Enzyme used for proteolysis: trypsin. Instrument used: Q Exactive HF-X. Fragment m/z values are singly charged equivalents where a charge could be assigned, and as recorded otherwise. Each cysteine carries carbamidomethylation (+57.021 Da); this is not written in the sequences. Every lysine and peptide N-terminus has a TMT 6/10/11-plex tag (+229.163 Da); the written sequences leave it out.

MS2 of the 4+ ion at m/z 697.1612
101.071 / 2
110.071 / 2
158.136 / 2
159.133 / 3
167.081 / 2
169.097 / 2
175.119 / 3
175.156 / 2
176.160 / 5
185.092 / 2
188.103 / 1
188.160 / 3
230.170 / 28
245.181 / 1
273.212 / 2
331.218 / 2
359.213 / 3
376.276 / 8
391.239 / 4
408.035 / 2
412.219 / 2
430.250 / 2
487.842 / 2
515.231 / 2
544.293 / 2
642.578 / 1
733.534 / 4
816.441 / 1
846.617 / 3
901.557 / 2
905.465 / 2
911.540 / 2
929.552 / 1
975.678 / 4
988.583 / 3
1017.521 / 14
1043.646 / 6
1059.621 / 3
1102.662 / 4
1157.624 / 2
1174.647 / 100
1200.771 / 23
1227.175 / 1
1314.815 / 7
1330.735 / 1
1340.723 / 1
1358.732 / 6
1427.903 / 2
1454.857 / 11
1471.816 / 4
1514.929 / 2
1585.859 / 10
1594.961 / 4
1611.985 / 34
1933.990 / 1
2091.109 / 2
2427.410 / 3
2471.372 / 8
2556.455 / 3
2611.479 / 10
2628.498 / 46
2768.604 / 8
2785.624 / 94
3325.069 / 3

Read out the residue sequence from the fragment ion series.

The precursor has m/z 697.1612 and charge 4+, which gives a neutral mass of 2784.616 Da.

With water plus a proton (19.018) as the starting point, the y ladder from the C-terminus reads:
y1 376.276: +357.258 = K(+229.16)
y2 733.534: +357.258 = K(+229.16)
y3 846.617: +113.083 = L/I
y 1200.771: +354.154 = a gap, not read here
y 1314.815: +114.044 = N
y 1427.903: +113.088 = L/I
y 1514.929: +87.026 = S
y 1611.985: +97.056 = P
y 2427.410: +815.425 = a gap, not read here
MH+ minus the last y ion: 358.21 = E with the terminal +229.16

Beginning at a proton (1.007), read the b ions from the N-terminus:
b1 359.213: +358.206 = E with the terminal +229.16
b2 430.250: +71.037 = A
b3 544.293: +114.043 = N
b5 988.583: +444.290 = maybe K(+229.16) + S; order not shown
b6 1059.621: +71.038 = A
b7 1174.647: +115.026 = D
b9 1358.732: +184.085 = maybe P + S; order not shown
b10 1471.816: +113.084 = L/I
b11 1585.859: +114.043 = N

These steps get as far as EAN[gap 444.290]ADPSLN[gap 354.154]LKK, leaving the gaps open. L = Leu or Ile.

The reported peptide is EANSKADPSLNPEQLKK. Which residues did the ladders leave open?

444.290 Da is SK[TMT6plex], whose residues add up to 444.290.
354.154 Da is PEQ, whose residues add up to 354.154.
Peptide mass: 2784.616 Da (calculated).

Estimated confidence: 99%
Annotated peaks:
- 376.28: y_1+
- 733.53: y_2+
- 245.18: y_2+++
- 846.62: y_3+
- 487.84: y_4++
- 1200.77: y_6+
- 1314.82: y_7+
- 1427.90: y_8+
- 1514.93: y_9+
- 1611.99: y_10+
- 2427.41: y_16+
- 359.21: b_1+
- 430.25: b_2+
- 544.29: b_3+
- 988.58: b_5+
- 1059.62: b_6+
- 1174.65: b_7+
- 1358.73: b_9+
- 1471.82: b_10+
- 1585.86: b_11+
- 1594.96: y_10-NH3+
- 1157.62: b_7-NH3+
- 1340.72: b_9-H2O+
- 331.22: a_1+
- 1330.74: a_9+
- 2785.62: prec+
- 167.08: int. PS-H2O
- 185.09: int. PS
- 412.22: int. PSLN
- 101.07: imm(Q)
- 230.17: tag ion